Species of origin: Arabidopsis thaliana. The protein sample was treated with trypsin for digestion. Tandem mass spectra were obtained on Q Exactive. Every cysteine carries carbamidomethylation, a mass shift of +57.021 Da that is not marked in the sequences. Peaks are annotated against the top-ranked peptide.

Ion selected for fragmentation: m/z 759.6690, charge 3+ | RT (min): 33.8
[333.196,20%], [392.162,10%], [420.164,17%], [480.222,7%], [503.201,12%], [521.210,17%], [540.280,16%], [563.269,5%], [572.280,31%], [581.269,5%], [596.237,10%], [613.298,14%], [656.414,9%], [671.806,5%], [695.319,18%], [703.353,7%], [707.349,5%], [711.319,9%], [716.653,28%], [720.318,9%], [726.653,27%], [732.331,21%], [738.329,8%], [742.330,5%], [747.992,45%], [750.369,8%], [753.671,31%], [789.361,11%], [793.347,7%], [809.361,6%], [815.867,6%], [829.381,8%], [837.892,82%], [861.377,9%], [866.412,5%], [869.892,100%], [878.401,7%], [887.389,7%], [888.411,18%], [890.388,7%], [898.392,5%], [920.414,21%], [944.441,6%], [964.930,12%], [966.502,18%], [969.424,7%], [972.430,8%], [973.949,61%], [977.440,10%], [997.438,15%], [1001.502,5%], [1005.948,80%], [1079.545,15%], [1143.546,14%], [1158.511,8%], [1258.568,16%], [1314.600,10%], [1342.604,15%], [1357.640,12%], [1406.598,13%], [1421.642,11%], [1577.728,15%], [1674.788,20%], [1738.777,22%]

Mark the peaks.
333.196 y2, 420.164 b4-H2O, 480.222 y3, 521.210 b5-H2O, 540.280 y8-CH4SO++, 563.269 y4-H2O, 572.280 y8++, 581.269 y4, 596.237 b11++, 711.319 y10++, 716.653 y17+++, 753.671 prec-H2O+++, 837.892 y13-CH4SO++, 861.377 y13-NH3++, 869.892 y13++, 888.411 y14-CH4SO++, 890.388 b15-H2O++, 920.414 y14++, 973.949 y16-CH4SO++, 977.440 y15++, 997.438 y16-NH3++, 1005.948 y16++, 1079.545 y8-CH4SO, 1143.546 y8, 1258.568 y9, 1357.640 y10-CH4SO, 1421.642 y10, 1577.728 y12-CH4SO, 1674.788 y13-CH4SO, 1738.777 y13

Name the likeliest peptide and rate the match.
EHGNTPGYYDGRYWTM(ox)WK [confident, 99%]